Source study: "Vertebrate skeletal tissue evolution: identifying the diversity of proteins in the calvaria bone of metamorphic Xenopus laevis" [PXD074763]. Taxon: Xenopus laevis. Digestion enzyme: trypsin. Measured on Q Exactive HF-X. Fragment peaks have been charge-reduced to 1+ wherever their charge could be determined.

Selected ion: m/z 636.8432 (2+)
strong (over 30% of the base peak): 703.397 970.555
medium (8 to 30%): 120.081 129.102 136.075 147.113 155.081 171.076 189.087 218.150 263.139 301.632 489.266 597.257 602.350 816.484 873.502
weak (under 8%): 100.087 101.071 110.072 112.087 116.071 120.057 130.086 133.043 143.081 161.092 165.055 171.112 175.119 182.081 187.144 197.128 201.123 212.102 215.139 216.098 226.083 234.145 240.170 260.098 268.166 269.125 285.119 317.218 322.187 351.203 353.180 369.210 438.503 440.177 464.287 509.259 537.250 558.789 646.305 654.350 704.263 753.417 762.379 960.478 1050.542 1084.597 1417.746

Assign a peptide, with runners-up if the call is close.
STNPGITIGDVAK
Confidence in the match: almost certain
Runners-up: n/a

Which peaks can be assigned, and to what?
129.102 (y1-18); 130.086 (y1-17); 147.113 (y1); 155.081 (int. PG); 161.092 (a2); 171.076 (b2-18); 171.112 (int. GI); 187.144 (int. IT-28); 189.087 (b2); 197.128 (int. IT-18); 201.123 (y2-17); 212.102 (int. NP); 215.139 (int. IT); 216.098 (int. TN); 218.150 (y2); 268.166 (int. PGI); 269.125 (int. NPG); 285.119 (b3-18); 317.218 (y3); 369.210 (int. PGIT); 440.177 (b5-17); 489.266 (y5); 602.350 (y6); 703.397 (y7); 816.484 (y8); 873.502 (y9); 970.555 (y10); 1084.597 (y11)

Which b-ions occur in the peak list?
b2.

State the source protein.
High mobility group protein B3 (hmgb3.L, Q7ZY24), residues 113 to 125.

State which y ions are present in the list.
y1, y2, y3, y5, y6, y7, y8, y9, y10 and y11.

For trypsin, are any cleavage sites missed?
No.